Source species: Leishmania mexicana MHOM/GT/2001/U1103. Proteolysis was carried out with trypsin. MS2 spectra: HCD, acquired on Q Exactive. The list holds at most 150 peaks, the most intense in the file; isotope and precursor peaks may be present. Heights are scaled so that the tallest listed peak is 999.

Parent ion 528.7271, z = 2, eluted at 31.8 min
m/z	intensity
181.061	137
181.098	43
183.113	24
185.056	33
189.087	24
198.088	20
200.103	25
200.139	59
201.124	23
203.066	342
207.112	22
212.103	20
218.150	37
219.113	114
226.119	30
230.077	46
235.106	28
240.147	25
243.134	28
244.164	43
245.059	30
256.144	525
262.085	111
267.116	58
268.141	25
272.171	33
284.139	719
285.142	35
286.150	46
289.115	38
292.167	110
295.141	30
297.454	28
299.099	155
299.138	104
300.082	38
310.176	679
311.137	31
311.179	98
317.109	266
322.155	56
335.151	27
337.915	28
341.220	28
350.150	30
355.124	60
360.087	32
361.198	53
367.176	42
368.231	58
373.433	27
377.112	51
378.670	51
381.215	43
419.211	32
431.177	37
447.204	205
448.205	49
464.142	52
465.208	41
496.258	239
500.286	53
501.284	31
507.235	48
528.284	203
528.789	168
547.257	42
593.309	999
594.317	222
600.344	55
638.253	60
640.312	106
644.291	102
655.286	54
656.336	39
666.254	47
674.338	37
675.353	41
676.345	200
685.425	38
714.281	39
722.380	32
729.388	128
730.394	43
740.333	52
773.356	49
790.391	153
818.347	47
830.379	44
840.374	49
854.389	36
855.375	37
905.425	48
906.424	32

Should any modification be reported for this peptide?
Yes; oxidation on M4.

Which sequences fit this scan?
SDNM[+15.9949]PWYK - near certain

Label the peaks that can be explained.
m/z 593.309: y4
m/z 310.176: y2
m/z 203.066: b2
m/z 317.109: b3
m/z 496.258: y3
m/z 594.317: y4 isotope
m/z 447.204: int PWY
m/z 676.345: y5-CH4SO
m/z 299.099: b3-H2O
m/z 790.391: y6-CH4SO
m/z 292.167: y2-H2O
m/z 311.179: y2 isotope
m/z 464.142: b4
m/z 740.333: y5
m/z 377.112: int DNM[+15.9949]
m/z 448.205: int PWY isotope
m/z 289.115: a3
m/z 300.082: b3-NH3
m/z 431.177: int M[+15.9949]PW
m/z 854.389: y6
m/z 185.056: b2-H2O